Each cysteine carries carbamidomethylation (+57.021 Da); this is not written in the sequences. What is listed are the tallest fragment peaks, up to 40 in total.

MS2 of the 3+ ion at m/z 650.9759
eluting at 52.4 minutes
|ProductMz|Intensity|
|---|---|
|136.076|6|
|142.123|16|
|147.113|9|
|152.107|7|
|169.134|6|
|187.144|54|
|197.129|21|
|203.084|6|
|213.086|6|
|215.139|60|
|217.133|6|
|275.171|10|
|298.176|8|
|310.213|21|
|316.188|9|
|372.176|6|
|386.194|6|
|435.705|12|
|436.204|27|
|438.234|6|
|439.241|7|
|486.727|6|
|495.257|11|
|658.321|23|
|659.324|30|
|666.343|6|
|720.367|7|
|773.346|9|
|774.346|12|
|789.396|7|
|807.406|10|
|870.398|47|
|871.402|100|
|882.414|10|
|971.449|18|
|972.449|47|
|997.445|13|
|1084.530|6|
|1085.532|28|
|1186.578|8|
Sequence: KPFFAESFDSEEDFKK - 90%
Elemental formula: C91H127N19O29
Calculated monoisotopic mass: 1949.9047 Da
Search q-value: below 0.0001
Taxon: Dreissena polymorpha
Order not fixed by the main ion series: K1-E6, S10-E11, E12-K15
Assignments: 147.113 (y1), 666.343 (y5), 720.367 (b6), 789.396 (b7-H2O), 807.406 (b7), 882.414 (y7), 997.445 (y8)
Looks chimeric with: LTITPDYGYGAK/2 at m/z 649.83, with 215.139 (b2), 275.171 (y3), 438.234 (y4), 495.257 (y5), 658.321 (y6), 773.346 (y7), 870.398 (y8), 971.449 (y9), 1084.530 (y10)

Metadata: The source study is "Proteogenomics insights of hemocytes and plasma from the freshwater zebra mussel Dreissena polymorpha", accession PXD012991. Organism of origin: Dreissena polymorpha. Protein digestion was performed with trypsin. Data acquired on Q Exactive.